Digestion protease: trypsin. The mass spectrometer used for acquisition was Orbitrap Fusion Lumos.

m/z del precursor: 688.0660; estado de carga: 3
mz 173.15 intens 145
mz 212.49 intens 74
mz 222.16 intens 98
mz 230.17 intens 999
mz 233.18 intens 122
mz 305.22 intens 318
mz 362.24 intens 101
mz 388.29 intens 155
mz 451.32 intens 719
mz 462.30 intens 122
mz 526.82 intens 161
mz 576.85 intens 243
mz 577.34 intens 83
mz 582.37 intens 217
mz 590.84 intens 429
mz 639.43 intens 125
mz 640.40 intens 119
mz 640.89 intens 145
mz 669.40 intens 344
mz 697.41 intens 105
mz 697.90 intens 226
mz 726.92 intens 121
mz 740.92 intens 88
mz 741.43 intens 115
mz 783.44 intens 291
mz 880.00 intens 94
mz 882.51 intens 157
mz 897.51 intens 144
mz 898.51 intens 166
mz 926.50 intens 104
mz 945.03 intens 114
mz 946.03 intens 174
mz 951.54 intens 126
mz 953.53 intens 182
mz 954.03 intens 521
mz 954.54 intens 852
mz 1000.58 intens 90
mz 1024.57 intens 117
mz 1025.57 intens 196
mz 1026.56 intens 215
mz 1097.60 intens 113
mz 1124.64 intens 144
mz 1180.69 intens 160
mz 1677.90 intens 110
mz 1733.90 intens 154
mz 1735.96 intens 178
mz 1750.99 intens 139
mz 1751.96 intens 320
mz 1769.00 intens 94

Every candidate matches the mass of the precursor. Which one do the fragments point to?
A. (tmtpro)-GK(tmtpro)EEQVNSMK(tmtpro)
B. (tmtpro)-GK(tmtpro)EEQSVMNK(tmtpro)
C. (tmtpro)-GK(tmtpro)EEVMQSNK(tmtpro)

Answer: A, (tmtpro)-GK(tmtpro)EEQVNSMK(tmtpro). Per candidate, the matched b and y ions number 12 for A, 7 for B and 4 for C.

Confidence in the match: 0.99
Fragment matches:
451.32: y1
582.37: y2
669.40: y3
783.44: y4
882.51: y5
362.24: b1
462.30: b3++
526.82: b4++
1180.69: b5
590.84: b5++
697.41: b7++
740.92: b8++
305.22: intact tag
741.43: b8++ M+1